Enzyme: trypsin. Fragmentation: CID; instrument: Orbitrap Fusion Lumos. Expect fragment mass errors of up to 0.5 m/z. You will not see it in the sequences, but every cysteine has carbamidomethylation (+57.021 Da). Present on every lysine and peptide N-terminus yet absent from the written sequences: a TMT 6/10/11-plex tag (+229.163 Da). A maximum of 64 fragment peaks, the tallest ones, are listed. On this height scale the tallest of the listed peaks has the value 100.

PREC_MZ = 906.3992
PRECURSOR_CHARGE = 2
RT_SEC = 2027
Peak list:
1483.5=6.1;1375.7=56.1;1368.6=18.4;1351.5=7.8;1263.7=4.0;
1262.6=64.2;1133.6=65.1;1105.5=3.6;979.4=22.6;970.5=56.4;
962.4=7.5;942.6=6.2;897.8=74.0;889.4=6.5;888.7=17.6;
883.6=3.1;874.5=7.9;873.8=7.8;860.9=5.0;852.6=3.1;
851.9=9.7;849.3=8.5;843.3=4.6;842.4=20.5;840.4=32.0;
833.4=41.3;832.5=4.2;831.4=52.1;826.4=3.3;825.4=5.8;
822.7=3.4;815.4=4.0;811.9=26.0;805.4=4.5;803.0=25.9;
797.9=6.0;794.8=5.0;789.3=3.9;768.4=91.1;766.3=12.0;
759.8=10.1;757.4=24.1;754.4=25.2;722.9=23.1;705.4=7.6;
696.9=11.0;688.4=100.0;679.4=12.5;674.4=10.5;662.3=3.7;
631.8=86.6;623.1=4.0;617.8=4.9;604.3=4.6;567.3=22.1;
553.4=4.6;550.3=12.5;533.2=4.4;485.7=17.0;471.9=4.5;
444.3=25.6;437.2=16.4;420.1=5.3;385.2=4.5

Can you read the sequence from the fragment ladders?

The precursor sits at m/z 906.3992 with charge 2+, so the neutral mass is 1810.784 Da.

y ions in order from the C-terminus, measured from water plus a proton (19.018):
y(n) 437.2: +418.2 = residues left unassigned
y(n) 550.3: +113.1 = L/I
y(n) 679.4: +129.1 = E
y(n) 842.4: +163.0 = Y
y(n) 979.4: +137.0 = H
y(n) 1368.6: +389.2 = residues left unassigned
y(n) 1483.5: +114.9 = D
MH+ - last y ion: 328.3 = V with the terminal +229.16

For the b series, read from the N-terminus and start from a proton (1.007):
b2 444.3: +443.3 = tentatively D + V, or L/I + T, after taking off the terminal +229.16, order unknown
b3 604.3: +160.0 = C(+57.02)
b4 705.4: +101.1 = T
b5 833.4: +128.0 = Q
b6 970.5: +137.1 = H
b7 1133.6: +163.1 = Y
b8 1262.6: +129.0 = E
b9 1375.7: +113.1 = L/I
From the end of the b ladder to the whole peptide (MH+, less water): 418.1 = residues left unassigned

Together the steps give VDCTQHYEL[gap 418.2], with each open stretch written as its mass. Mass does not tell L from I, so L stands for either.

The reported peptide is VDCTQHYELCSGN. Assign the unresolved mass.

418.2: C(+57.02)SGN, 418.127 by calculation
Total: 1810.782 Da calculated, 1810.784 Da from the precursor.

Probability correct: 0.99
Marked peaks: y4-NH3+ 420.1 | y4+ 437.2 | b2+ 444.3 | b6++ 485.7 | y5-NH3+ 533.2 | y5+ 550.3 | b7++ 567.3 | b3+ 604.3 | b8++ 631.8 | y6-NH3+ 662.3 | y6+ 679.4 | b9++ 688.4 | b4+ 705.4 | b10++ 768.4 | a5+ 805.4 | b11++ 811.9 | b5-H2O+ 815.4 | y7-NH3+ 825.4 | y7-NH3+ iso1 826.4 | b5+ 833.4 | b12++ 840.4 | y7+ 842.4 | y7+ iso1 843.3 | precursor-H2O++ 897.8 | a6+ 942.6 | y8-NH3+ 962.4 | b6+ 970.5 | y8+ 979.4 | a7+ 1105.5 | b7+ 1133.6 | b8+ 1262.6 | b8+ iso1 1263.7 | y11-NH3+ 1351.5 | y11+ 1368.6 | b9+ 1375.7 | y12+ 1483.5